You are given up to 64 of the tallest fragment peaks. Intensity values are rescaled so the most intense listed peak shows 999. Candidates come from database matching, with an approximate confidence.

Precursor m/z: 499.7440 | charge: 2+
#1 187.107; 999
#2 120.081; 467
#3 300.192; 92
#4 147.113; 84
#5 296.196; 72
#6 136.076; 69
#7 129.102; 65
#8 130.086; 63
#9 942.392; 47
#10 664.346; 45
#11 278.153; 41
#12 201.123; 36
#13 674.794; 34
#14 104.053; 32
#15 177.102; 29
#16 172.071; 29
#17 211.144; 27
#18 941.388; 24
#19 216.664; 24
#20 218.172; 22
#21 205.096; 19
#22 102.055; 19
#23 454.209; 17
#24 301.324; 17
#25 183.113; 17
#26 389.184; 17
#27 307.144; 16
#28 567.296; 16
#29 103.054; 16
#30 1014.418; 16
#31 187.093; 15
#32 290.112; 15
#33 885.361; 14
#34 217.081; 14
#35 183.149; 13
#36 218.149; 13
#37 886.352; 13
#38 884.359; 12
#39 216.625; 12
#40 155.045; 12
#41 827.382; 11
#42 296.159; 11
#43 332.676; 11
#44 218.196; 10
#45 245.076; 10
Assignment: GNYPLFGCK
Probability: 99%
Modified residues: none
Calculated mass: 997.4691 Da
Intensity explained: 34%
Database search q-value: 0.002
Protein's organism: Mus musculus
Residues the ladder does not order: G1-N2, G7-C8
Explained peaks: 120.081 [imm F], 147.113 [y1], 136.076 [imm Y], 129.102 [y1-18], 130.086 [y1-17], 664.346 [y6], 172.071 [b2], 454.209 [y4], 307.144 [y3], 567.296 [y5], 290.112 [y3-17], 155.045 [b2-17], 332.676 [y6^2]

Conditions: Sample species: Mus musculus. The proteins were cleaved with trypsin. Acquired on Q Exactive HF with HCD.